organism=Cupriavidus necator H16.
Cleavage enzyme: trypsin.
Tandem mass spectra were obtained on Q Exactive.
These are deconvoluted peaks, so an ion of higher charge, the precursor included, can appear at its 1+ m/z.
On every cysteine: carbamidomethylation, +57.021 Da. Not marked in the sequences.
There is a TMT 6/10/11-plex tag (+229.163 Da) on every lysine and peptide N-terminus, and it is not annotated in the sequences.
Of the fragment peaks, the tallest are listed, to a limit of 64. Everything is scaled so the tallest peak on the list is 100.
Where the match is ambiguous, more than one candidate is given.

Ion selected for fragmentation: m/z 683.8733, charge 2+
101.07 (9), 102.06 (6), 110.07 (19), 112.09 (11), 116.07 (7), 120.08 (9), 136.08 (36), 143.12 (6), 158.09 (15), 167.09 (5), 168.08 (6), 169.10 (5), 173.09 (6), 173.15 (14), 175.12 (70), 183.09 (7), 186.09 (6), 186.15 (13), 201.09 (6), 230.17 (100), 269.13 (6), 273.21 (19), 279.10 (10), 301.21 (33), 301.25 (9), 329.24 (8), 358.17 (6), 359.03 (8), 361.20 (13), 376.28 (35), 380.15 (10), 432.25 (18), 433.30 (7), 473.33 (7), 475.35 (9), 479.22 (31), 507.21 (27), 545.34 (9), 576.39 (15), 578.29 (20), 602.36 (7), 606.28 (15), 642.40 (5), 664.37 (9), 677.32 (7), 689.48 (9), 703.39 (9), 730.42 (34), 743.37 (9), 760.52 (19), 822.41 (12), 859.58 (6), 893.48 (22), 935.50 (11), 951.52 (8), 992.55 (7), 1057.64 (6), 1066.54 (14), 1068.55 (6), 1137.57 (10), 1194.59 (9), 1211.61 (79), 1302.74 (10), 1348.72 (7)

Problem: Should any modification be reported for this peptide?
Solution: No.

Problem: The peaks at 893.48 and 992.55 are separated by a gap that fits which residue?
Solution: Observed difference: 99.07. Matching residue: valine (V). Residue mass: 99.07.

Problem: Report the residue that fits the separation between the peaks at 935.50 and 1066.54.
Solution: The gap comes to 131.04. The residue that fits is methionine (M), residue mass 131.04.

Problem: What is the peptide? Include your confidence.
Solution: AMLGQYVAER, 99%

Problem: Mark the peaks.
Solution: 101.07: imm. Q | 102.06: imm. E | 112.09: imm. R-NH3 | 136.08: imm. Y | 158.09: y1-NH3 | 175.12: y1 | 230.17: tag ion | 273.21: a1 | 301.21: b1 | 358.17: y3-NH3 | 432.25: b2 | 545.34: b3 | 602.36: b4 | 730.42: b5 | 822.41: y7 | 893.48: b6 | 935.50: y8 | 992.55: b7 | 1066.54: y9

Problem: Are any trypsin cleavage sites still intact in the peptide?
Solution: No, none.